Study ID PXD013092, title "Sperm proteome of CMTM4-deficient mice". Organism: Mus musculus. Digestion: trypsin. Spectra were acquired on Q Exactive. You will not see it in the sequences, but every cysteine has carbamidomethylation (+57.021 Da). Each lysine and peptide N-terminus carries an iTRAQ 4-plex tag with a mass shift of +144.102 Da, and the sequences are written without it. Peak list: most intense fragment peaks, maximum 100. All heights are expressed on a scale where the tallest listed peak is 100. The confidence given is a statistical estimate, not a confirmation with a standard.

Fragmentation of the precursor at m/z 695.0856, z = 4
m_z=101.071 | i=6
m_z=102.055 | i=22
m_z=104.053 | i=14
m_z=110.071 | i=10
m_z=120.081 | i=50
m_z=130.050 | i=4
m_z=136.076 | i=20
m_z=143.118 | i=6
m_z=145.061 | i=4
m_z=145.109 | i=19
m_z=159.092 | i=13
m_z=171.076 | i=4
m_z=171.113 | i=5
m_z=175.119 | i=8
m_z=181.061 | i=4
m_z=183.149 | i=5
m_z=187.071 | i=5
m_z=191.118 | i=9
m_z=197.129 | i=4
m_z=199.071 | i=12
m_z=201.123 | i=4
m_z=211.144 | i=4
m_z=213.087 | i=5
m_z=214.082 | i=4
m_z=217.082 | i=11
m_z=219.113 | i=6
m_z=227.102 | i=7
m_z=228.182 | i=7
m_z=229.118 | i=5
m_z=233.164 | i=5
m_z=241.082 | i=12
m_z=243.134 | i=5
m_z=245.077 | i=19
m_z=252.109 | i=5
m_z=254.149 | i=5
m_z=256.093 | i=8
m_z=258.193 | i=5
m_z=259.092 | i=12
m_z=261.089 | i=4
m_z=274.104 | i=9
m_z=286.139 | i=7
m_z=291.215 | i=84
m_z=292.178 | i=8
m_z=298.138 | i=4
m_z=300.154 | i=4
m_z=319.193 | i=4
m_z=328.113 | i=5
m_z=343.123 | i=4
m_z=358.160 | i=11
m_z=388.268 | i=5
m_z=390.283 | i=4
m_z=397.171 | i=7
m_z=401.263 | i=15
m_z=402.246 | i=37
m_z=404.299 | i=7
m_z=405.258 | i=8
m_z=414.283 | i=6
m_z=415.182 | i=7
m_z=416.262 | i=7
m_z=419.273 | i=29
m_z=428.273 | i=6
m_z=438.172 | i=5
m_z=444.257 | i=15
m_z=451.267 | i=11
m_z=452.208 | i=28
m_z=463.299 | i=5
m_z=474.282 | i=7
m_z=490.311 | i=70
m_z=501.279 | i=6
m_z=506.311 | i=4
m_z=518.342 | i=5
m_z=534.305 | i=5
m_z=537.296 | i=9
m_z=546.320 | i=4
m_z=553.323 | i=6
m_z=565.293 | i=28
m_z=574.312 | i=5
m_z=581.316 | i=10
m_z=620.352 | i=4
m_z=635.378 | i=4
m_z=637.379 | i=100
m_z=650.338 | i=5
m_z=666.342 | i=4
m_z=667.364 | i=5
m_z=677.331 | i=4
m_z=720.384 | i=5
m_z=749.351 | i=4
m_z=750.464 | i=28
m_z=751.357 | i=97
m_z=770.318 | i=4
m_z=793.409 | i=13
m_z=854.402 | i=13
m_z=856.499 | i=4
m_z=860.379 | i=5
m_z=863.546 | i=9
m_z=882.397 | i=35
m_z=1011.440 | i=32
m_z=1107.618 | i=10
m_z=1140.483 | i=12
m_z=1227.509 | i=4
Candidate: FCLEGMEESGSEGLDELIFAQK [near certain, 99%]
Chemical formula: C115[13C]6H189N27[15N]2O41S2
Theoretical neutral mass: 2776.3179 Da
Matched intensity: 74%
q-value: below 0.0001
Protein match: Cytosolic non-specific dipeptidase (Cndp2, Q9D1A2)
Protein positions: 160-181
Organism: Mus musculus
Measured neutral mass: 2776.313 Da
Annotated peaks:
- immonium Q, 101.07
- immonium E, 102.06
- immonium M, 104.05
- immonium F, 120.08
- int. GL-CO, 143.12
- int. SG, 145.06
- whole tag, 145.11
- int. GL, 171.11
- int. EG, 187.07
- int. FA-CO, 191.12
- int. ES-H2O, 199.07
- int. LD-CO, 201.12
- int. ES, 217.08
- int. FA, 219.11
- int. LD, 229.12
- int. EE-H2O, 241.08
- int. LE, 243.13
- int. DE, 245.08
- int. ESG-H2O, 256.09
- int. EE, 259.09
- int. ME, 261.09
- int. ESG, 274.10
- int. GLD, 286.14
- y1, 291.22
- b1, 292.18
- int. LEG, 300.15
- y4++, 319.19
- int. LDE, 358.16
- y2-H2O, 401.26
- y2-NH3, 402.25
- int. EGLD, 415.18
- y2, 419.27
- b2, 452.21
- y3, 490.31
- a3, 537.30
- b3, 565.29
- y4-NH3, 620.35
- y4, 637.38
- y5, 750.46
- b5, 751.36
- a6, 854.40
- y6, 863.55
- b6, 882.40
- b7, 1011.44
- y8, 1107.62
- b8, 1140.48
- b9, 1227.51